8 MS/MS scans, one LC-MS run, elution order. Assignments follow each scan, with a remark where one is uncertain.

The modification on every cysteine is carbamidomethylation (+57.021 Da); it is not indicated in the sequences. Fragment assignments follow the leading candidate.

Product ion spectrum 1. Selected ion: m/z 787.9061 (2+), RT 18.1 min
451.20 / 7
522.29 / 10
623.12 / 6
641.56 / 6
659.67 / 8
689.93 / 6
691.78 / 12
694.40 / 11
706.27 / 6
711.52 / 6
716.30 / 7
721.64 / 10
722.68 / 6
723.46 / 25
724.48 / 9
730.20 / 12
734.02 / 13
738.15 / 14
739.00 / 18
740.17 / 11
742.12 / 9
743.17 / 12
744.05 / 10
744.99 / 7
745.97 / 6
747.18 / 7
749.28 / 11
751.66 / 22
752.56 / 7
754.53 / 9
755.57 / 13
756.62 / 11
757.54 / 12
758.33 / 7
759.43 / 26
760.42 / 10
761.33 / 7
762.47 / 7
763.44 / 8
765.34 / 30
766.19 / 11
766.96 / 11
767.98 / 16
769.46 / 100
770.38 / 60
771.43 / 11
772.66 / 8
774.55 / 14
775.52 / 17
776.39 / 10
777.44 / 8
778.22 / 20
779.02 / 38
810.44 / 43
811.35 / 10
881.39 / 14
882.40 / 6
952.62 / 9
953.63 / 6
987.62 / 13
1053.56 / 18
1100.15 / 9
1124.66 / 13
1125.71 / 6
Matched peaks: 810.44 is y8 | 881.39 is y9 | 952.62 is y10 | 1053.56 is y11 | 1124.66 is y12 | 451.20 is b6 | 522.29 is b7 | 694.40 is b9 | 765.34 is b10 | 779.02 is parent-18^2 | 766.19 is b10 iso1 | 811.35 is y8 iso1 | 882.40 is y9 iso1 | 953.63 is y10 iso1 | 1125.71 is y12 iso1
Ranking:
1. AGGAGHATAAPPEVAAAR	90%
PTMs: none
Formula: C66H107N23O22
Intensity explained: 26%
From protein: Uncharacterized protein (CHLRE_12g525150v5, A0A2K3D4C3)

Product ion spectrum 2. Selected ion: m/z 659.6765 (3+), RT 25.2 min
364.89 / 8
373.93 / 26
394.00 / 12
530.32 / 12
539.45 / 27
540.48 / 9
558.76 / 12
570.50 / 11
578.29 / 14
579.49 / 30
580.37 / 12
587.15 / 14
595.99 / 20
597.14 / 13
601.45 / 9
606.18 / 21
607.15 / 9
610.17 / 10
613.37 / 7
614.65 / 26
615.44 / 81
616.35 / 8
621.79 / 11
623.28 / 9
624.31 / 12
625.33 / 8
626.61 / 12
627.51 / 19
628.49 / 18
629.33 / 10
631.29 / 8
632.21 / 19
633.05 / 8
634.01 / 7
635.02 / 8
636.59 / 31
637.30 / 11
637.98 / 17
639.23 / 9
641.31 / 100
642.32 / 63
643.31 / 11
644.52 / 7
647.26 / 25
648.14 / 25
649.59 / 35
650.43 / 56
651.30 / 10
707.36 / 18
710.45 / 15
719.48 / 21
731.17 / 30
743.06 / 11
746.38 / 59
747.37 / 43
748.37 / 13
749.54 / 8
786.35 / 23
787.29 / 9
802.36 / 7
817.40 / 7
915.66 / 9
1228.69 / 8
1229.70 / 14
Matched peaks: 786.35 is y7 | 530.32 is y10^2 | 558.76 is y11^2 | 632.21 is y12^2 | 719.48 is y14^2 | 539.45 is b5 | 595.99 is b12^2 | 802.36 is b16^2 | 915.66 is b18^2 or y18-18^2 | 540.48 is b5 iso1 | 787.29 is y7 iso1
Ranking:
1. KVVLVSSM[+15.9949]GGTDPSNNLNK isolated at M+1	99%
PTMs: oxidation on M8
Formula: C82H142N24O30S
Intensity explained: 14%
From protein: NAD(P)-binding domain-containing protein (CHLRE_06g279850v5, A0A2K3DPM9)

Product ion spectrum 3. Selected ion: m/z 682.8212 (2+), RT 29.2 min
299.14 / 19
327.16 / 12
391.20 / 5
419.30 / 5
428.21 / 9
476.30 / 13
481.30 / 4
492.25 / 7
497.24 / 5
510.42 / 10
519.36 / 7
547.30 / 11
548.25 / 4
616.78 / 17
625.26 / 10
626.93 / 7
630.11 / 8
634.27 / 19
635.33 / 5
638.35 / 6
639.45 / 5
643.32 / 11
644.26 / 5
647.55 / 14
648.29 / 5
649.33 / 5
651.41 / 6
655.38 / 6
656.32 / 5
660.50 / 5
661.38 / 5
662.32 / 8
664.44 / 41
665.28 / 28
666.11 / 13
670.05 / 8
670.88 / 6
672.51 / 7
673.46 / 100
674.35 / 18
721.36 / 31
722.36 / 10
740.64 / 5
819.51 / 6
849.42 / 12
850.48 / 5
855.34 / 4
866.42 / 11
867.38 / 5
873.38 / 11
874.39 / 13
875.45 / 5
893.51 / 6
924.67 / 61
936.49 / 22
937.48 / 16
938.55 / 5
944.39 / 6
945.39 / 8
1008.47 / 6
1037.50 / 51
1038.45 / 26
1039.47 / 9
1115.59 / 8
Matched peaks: 419.30 is y3 | 476.30 is y4 | 547.30 is y5 | 634.27 is y6 | 721.36 is y7 | 849.42 is y8 | 936.49 is y9 | 1037.50 is y10 | 519.36 is y10^2 | 327.16 is b2 | 428.21 is b3 | 643.32 is b5 | 945.39 is b9 | 510.42 is y10-18^2 | 497.24 is b4-18 | 625.26 is b5-18 | 299.14 is a2 | 673.46 is parent-18^2 | 548.25 is y5 iso1 | 635.33 is y6 iso1 | 644.26 is b5 iso1 | 722.36 is y7 iso1 | 850.48 is y8 iso1 | 937.48 is y9 iso1 | 1038.45 is y10 iso1
Ranking:
1. YYTSQSSAGMLR isolated at M+1	99%
PTMs: none
Formula: C58H90N16O20S
Intensity explained: 52%
From protein: Right handed beta helix domain-containing protein (CHLRE_09g401050v5, A0A2K3DCU8)

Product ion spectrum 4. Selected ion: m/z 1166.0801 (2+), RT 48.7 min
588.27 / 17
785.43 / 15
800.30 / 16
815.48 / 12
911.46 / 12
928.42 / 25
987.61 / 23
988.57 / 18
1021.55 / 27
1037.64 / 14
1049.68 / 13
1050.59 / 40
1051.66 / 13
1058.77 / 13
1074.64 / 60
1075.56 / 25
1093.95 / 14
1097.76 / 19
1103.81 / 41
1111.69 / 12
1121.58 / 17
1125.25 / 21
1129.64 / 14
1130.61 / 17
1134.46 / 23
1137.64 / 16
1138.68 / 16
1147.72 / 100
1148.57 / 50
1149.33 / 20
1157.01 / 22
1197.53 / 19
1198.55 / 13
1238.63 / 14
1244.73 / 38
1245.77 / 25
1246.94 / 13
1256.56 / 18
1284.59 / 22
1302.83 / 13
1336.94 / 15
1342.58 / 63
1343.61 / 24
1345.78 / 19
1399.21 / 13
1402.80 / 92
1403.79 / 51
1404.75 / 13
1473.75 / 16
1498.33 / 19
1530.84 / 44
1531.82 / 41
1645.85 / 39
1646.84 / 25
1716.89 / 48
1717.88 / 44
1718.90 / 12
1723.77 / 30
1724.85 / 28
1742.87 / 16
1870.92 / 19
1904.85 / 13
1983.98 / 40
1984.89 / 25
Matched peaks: 588.27 is y6 | 815.48 is y8 | 987.61 is y10 | 1074.64 is y11 | 1244.73 is y13 | 1345.78 is y14 | 1402.80 is y15 | 1473.75 is y16 | 1530.84 is y17 | 1645.85 is y18 | 1716.89 is y19 | 1058.77 is y23^2 | 800.30 is b8 | 928.42 is b10 | 1256.56 is b14 | 1742.87 is b19 | 1049.68 is y23-18^2 | 911.46 is b10-17 | 1238.63 is b14-18 | 988.57 is y10 iso1 | 1075.56 is y11 iso1 | 1245.77 is y13 iso1 | 1403.79 is y15 iso1 | 1531.82 is y17 iso1 | 1646.84 is y18 iso1 | 1717.88 is y19 iso1
Ranking:
1. VDANDVADGAGTGLSGDQVSAALVK isolated at M+1	99%
PTMs: none
Formula: C96H160N28O39
Intensity explained: 46%
From protein: Uncharacterized protein (CHLRE_02g105450v5, A0A2K3E2J7)

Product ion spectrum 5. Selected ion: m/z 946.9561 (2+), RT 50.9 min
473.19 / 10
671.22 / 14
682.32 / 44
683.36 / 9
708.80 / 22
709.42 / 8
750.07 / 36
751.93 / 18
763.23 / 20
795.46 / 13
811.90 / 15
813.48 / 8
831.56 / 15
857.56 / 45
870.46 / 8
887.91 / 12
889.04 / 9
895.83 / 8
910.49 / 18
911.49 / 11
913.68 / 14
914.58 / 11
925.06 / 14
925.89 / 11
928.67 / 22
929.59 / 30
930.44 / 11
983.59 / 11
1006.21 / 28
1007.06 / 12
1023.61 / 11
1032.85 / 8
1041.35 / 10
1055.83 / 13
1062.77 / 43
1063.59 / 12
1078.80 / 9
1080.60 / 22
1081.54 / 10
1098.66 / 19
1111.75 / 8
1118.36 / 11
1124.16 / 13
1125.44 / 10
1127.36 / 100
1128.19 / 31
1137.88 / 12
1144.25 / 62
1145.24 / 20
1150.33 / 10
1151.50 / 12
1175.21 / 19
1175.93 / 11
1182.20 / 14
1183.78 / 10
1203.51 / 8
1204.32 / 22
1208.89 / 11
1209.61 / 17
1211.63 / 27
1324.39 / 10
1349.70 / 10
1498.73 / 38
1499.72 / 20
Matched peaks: 682.32 is y5 | 795.46 is y6 | 910.49 is y7 | 1023.61 is y8 | 1080.60 is y9 | 1151.50 is y10 | 813.48 is b8 | 870.46 is b9 | 983.59 is b10 | 1098.66 is b11 | 1211.63 is b12 | 683.36 is y5 iso1 | 911.49 is y7 iso1 | 1081.54 is y9 iso1
Ranking:
1. ILDAAEEAGLDLPYSCR	90%
PTMs: only the fixed ones
Formula: C81H129N21O29S
Intensity explained: 19%
From protein: Ferredoxin, chloroplastic (PETF, P07839)

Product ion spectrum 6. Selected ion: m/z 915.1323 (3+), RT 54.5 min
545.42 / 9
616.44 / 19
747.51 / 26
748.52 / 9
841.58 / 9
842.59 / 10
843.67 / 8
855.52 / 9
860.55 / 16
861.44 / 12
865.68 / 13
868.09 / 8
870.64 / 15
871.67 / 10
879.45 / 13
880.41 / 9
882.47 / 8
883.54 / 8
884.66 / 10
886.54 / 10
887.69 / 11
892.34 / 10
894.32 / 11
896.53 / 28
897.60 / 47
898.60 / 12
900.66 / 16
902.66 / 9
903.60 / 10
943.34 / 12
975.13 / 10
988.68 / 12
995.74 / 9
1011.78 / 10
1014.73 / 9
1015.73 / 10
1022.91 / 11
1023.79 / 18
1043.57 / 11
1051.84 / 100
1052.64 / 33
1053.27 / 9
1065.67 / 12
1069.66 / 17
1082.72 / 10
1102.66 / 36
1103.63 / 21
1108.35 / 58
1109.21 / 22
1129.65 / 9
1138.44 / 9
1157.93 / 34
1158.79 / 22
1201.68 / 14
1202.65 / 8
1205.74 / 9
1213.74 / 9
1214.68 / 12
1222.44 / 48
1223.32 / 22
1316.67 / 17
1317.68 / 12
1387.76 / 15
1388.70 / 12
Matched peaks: 900.66 is y8 | 943.34 is y17^2 | 1022.91 is y18^2 | 1051.84 is y19^2 | 1108.35 is y20^2 | 1157.93 is y21^2 | 1222.44 is y22^2 | 1201.68 is b21^2 | 882.47 is y8-18
Ranking:
1. WLEVLGCGVMEQVILDGNYKPGHK isolated at M+1	85%
PTMs: only the fixed ones
Formula: C123H192N32O35S2
Intensity explained: 28%
From protein: phenylalanine--tRNA ligase (CHLRE_02g079600v5, A0A2K3E0H7)

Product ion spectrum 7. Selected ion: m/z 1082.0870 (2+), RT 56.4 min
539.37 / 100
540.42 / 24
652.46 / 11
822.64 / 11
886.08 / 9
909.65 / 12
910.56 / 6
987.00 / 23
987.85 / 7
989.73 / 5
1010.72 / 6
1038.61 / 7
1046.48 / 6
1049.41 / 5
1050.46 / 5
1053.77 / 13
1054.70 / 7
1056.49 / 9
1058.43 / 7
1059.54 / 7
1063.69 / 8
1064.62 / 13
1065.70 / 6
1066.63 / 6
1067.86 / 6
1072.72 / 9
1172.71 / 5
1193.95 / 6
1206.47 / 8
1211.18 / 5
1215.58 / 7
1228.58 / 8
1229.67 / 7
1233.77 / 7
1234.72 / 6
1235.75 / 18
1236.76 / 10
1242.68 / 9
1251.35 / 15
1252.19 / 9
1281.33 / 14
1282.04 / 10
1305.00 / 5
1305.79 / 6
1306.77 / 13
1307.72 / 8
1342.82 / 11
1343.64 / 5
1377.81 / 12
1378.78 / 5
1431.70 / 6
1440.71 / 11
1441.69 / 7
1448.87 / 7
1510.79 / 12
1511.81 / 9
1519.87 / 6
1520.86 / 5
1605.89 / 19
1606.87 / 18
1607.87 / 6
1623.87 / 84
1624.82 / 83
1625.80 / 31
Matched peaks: 539.37 is y5 | 652.46 is y6 | 822.64 is y8 | 909.65 is y9 | 1235.75 is y11 | 1306.77 is y12 | 1377.81 is y13 | 1448.87 is y14 | 1519.87 is y15 | 1510.79 is b15 | 1623.87 is b16 | 1605.89 is b16-18 | 540.42 is y5 iso1 | 1236.76 is y11 iso1 | 1307.72 is y12 iso1 | 1378.78 is y13 iso1 | 1511.81 is b15 iso1 | 1520.86 is y15 iso1 | 1624.82 is b16 iso1
Ranking:
1. AQTQTLAAAAYYSGLLPPGLR isolated at M+1	99%
PTMs: none
Formula: C98H156N26O29
Intensity explained: 53%
From protein: Carboxypeptidase (CHLRE_01g011300v5, A0A2K3E5K9)

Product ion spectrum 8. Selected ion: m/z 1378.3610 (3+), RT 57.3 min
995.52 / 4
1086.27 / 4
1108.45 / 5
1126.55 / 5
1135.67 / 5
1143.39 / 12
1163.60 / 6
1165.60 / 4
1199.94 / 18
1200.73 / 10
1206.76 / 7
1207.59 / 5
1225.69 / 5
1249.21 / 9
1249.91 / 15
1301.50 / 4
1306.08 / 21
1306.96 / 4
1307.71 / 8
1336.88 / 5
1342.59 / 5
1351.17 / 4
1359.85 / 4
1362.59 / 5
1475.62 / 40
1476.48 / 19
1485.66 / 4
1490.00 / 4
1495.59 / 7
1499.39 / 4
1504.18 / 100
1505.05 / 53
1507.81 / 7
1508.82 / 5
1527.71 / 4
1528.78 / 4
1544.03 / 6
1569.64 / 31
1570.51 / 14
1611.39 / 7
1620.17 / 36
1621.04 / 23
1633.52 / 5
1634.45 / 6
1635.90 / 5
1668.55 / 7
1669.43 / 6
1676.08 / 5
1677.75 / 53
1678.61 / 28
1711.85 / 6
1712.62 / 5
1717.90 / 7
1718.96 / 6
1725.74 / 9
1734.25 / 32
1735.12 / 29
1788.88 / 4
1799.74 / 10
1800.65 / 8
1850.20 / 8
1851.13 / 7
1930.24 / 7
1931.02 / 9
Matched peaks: 1135.67 is y10 | 1206.76 is y11 | 1307.71 is y12 | 1507.81 is y14 | 1086.27 is y20^2 | 1143.39 is y21^2 | 1199.94 is y22^2 | 1249.21 is y23^2 | 1306.08 is y24^2 | 1362.59 is y25^2 | 1475.62 is y27^2 | 1504.18 is y28^2 | 1569.64 is y29^2 | 1620.17 is y30^2 | 1677.75 is y31^2 | 1734.25 is y32^2 | 1799.74 is y33^2 | 1850.20 is y34^2 | 1930.24 is y35^2 | 995.52 is b8 | 1126.55 is b9 | 1635.90 is b14 | 1499.39 is b27^2 | 1490.00 is y14-18 | 1165.60 is b10-18 | 1207.59 is y11 iso1 | 1508.82 is y14 iso1
Ranking:
1. LCCTMLDTMGPEIIVLNRPEAPISLTAGQTLTLTCNK isolated at M+1	55%
2. LCCTMLDTMGPEIIVLN[+0.9840]RPEAPISLTAGQTLTLTCNK	45%
From protein: Pyruvate kinase (CHLRE_02g147900v5, A0A2K3E3L1)

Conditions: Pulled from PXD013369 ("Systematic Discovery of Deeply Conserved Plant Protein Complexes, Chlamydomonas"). Source species: Chlamydomonas reinhardtii. Sample conditions: run type: fraction series; material: whole cells; fraction: 50. Digestion protease: trypsin. Fragmentation used: CID. Fragment masses are of low resolution, good to about 0.5 m/z.